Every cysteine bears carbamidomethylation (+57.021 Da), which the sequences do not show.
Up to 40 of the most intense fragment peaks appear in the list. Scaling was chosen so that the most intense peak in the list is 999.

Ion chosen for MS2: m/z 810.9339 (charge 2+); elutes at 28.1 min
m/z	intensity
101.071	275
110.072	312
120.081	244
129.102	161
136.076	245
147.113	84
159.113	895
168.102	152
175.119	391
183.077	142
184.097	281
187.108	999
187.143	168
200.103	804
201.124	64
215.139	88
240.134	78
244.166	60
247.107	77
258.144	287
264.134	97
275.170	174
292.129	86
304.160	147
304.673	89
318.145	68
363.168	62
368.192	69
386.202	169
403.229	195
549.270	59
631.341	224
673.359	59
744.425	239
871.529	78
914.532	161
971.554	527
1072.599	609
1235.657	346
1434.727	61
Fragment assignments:
175.119	y1
304.160	y2
403.229	y3
631.341	y4
744.425	y5
914.532	y7
971.554	y8
1072.599	y9
1235.657	y10
187.108	b2
258.144	b3
386.202	b4
549.270	b5
673.359	y11-18^2
240.134	b3-18
368.192	b4-18
159.113	a2
200.103	internal-AQ
264.134	internal-QY-28
292.129	internal-QY
363.168	internal-AQY
101.071	imm(Q)
136.076	imm(Y)
Candidate peptides:
#1 SVAQYTGGIIK(succ)VER (prob. 0.99)
Mods: succinylation on K11
Monoisotopic mass: 1619.8519 Da
Mass error: +0.8 ppm
Explained intensity: 75%
Cleavages seen: 11 of 13
Species: Mus musculus
Measured neutral mass: 1619.853 Da
Order taken from the database: S1-V2, G8-I9

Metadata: The sample analysed here came from Mus musculus. The sample: strain: C57BL/6; material: brain tissue; treatment: sham (saline injection); time: 3 days after surgery; extract: succinyllysine-enriched peptides. The proteins were cleaved with trypsin. Recorded with HCD fragmentation (instrument: Q Exactive HF).